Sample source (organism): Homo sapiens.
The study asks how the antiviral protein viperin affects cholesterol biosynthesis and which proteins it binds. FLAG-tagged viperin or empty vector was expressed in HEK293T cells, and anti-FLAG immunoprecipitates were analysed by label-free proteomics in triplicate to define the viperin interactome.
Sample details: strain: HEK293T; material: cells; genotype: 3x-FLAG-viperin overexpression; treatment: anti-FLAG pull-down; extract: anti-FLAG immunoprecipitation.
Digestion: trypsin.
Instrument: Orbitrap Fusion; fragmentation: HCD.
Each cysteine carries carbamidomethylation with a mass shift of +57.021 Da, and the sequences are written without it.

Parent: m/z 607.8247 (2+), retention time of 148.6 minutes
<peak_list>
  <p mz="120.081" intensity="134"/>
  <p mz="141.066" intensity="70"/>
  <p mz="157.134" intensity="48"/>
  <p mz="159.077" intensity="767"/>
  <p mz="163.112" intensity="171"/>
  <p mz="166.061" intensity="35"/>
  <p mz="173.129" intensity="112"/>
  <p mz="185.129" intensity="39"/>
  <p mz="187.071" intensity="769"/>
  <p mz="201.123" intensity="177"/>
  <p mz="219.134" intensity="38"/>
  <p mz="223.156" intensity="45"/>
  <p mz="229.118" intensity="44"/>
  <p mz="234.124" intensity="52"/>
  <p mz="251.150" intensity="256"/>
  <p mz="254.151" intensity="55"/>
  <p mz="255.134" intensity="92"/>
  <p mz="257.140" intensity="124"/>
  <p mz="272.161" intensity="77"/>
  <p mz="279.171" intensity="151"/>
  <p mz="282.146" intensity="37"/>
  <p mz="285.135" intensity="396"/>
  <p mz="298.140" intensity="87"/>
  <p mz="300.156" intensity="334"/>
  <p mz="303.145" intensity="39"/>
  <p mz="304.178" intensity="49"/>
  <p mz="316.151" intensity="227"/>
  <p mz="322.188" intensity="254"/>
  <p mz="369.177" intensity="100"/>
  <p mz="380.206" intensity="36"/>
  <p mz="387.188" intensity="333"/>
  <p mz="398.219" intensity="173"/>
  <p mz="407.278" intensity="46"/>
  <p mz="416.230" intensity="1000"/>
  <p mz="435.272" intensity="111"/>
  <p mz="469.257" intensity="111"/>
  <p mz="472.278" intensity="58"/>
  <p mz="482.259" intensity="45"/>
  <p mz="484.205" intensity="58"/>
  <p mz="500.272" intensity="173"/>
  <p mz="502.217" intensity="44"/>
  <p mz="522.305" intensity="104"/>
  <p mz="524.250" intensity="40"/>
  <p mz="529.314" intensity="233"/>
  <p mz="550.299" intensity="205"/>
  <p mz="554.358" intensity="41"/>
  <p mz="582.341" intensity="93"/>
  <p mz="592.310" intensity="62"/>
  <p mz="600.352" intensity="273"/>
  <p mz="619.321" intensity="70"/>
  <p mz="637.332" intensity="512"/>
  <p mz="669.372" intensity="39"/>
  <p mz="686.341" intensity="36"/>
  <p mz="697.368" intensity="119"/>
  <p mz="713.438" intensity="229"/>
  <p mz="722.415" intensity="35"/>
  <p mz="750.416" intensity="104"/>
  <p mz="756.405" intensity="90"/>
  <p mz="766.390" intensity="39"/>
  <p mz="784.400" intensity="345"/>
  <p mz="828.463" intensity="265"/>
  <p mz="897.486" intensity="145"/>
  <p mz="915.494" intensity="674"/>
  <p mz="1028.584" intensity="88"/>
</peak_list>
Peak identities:
y2 +FL: 279.17
y3 +H: 416.23
y4 +L: 529.31
y5 +A: 600.35
y6 +L: 713.44
y7 +D: 828.46
y8 +S: 915.49
y9 +L: 1028.58
b2 +DA: 187.07
b3 +L: 300.16
b4 +S: 387.19
b5 +D: 502.22
b7 +LA: 686.34
y3-H2O: 398.22
y8-H2O: 897.49
b3-H2O: 282.15
b4-H2O: 369.18
b5-H2O: 484.21
a2: 159.08
a3: 272.16
internal AL-CO: 157.13
internal LS-CO: 173.13
internal AL: 185.13
internal LS: 201.12
internal LH-CO: 223.16
internal DL: 229.12
internal LH: 251.15
internal HF-CO: 257.14
internal HF: 285.14
internal LSD-H2O: 298.14
internal LSD: 316.15
internal ALH: 322.19
internal LALH: 435.27
internal ALHF: 469.26
imm. F: 120.08
Peptide: DALSDLALHFL (prob. 99%)
Modified residues: none | Error: +0.5 ppm | Bonds covered: 8 of 10 | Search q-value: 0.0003 | From protein: T-complex protein 1 subunit delta (CCT4, P50991) | Position in protein: 307-317 | Organism: Homo sapiens | Measured neutral mass: 1213.635 Da | Peptide ends: one end was not made by the enzyme